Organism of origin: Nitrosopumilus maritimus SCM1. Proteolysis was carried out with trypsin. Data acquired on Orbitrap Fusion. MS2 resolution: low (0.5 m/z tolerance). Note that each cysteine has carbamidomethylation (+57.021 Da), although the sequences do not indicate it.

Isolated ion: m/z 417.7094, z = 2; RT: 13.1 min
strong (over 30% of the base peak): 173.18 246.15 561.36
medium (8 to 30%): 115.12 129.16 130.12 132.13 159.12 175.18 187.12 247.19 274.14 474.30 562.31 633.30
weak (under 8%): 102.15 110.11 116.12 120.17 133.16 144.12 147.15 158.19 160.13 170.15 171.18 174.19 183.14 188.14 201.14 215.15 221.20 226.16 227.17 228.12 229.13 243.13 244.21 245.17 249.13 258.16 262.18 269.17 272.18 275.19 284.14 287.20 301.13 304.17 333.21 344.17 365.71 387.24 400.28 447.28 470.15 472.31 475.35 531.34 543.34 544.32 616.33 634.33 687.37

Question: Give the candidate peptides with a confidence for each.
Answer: SWSGLER
Confidence: 0.95

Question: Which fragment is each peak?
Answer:
| m/z | ion |
|---|---|
| 175.18 | y1 |
| 304.17 | y2 |
| 474.30 | y4 |
| 561.36 | y5 |
| 274.14 | b2 |
| 531.34 | b5 |
| 158.19 | y1-NH3 |
| 287.20 | y2-NH3 |
| 543.34 | y5-H2O |
| 544.32 | y5-NH3 |
| 246.15 | a2 |
| 333.21 | a3 |
| 159.12 | imm(W) |
| 475.35 | y4 13C |
| 562.31 | y5 13C |

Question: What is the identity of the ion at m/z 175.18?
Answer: You are looking at y1 at m/z 175.18, which corresponds to the last residue (R), charge 1+.

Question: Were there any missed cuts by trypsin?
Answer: Zero missed sites.